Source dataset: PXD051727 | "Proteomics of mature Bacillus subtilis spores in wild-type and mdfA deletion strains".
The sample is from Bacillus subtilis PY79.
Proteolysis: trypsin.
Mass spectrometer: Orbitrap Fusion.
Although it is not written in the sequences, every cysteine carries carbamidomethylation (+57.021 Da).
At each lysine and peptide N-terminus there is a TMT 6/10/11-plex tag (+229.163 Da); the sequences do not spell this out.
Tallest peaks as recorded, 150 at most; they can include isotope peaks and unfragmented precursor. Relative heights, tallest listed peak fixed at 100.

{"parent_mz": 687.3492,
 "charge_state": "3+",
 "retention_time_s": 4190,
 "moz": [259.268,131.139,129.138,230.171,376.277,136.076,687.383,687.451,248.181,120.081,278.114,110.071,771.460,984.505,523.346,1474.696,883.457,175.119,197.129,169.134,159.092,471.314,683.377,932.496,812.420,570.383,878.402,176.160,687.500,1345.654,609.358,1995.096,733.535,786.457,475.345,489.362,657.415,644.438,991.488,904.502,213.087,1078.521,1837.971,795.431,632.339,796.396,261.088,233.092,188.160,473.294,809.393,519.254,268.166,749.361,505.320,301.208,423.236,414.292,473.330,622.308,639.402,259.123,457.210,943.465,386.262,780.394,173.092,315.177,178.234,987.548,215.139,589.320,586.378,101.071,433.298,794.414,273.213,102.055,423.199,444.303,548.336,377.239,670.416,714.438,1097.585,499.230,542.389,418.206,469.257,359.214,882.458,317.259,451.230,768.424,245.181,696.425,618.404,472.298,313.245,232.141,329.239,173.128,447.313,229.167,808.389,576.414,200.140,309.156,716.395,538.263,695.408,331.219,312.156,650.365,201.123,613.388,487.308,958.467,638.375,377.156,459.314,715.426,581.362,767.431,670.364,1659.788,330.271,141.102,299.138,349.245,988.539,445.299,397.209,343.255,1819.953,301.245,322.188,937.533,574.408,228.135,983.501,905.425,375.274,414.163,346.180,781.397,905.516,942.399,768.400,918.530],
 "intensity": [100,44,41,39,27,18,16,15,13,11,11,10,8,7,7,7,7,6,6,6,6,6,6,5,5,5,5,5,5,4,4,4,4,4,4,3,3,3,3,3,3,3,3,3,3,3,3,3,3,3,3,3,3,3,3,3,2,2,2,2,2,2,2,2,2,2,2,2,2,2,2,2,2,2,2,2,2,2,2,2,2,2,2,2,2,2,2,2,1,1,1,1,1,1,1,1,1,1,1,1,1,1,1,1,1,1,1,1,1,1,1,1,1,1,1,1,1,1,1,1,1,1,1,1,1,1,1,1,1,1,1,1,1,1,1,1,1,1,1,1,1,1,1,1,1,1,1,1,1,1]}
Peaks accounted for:
175.12 y1 +R
322.19 y2 +F
423.24 y3 +T
538.26 y4 +D
942.40 y7 +EQM[+15.9949]
301.21 b1 +A
414.29 b2 +I
471.31 b3 +G
570.38 b4 +V
657.42 b5 +S
771.46 b6 +N
918.53 b7 +F
749.36 y6-CH4SO
878.40 y7-CH4SO
991.49 y8-CH4SO
1078.52 y9-CH4SO
639.40 b5-H2O
987.55 b8-H2O
988.54 b8-NH3
273.21 a1
542.39 a4
101.07 imm Q
102.06 imm E
120.08 imm F
230.17 intact tag
129.14 reporter
131.14 reporter
Candidates:
* AIGVSNFSIEQM[+15.9949]DTFR [fairly confident]
Monoisotopic mass: 2059.0247 Da | Precursor error: +0.5 ppm | Backbone bonds with an ion: 12 of 15 | Protein: Aldo-keto reductase YhdN (yhdN, P80874) | Species: Bacillus subtilis | Precursor neutral mass: 2059.026 Da | Stretches of unproven order: S8-I9, E10-M12